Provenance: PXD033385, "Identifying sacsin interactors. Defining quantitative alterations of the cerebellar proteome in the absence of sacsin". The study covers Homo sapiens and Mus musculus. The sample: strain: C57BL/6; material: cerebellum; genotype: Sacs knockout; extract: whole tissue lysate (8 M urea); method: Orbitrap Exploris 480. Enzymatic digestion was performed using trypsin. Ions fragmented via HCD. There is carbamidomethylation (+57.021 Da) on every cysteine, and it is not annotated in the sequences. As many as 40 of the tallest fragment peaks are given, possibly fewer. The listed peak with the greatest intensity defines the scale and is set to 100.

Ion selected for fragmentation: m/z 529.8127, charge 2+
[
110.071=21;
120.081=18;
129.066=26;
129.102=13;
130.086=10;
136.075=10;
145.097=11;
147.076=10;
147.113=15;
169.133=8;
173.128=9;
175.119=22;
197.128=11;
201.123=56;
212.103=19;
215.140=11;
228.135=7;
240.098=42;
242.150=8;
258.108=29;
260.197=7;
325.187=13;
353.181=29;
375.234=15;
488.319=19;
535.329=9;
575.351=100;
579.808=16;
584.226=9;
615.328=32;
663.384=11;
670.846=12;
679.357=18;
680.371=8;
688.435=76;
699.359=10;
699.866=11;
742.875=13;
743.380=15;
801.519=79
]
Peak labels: 175.119 y1, 375.234 y3, 488.319 y4, 575.351 y5, 688.435 y6, 801.519 y7, 258.108 b2, 240.098 b2-H2O, 353.181 b3-H2O, 173.128 int LS-CO, 201.123 int LS, 242.150 int QL
Possible peptides:
1. EQLLSLSLR (confidence 0.99)
Mass error: -2.2 ppm | Intensity explained: 56% | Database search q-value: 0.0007 | Species: Mus musculus | Order not fixed by the main ion series: E1-Q2, S7-L8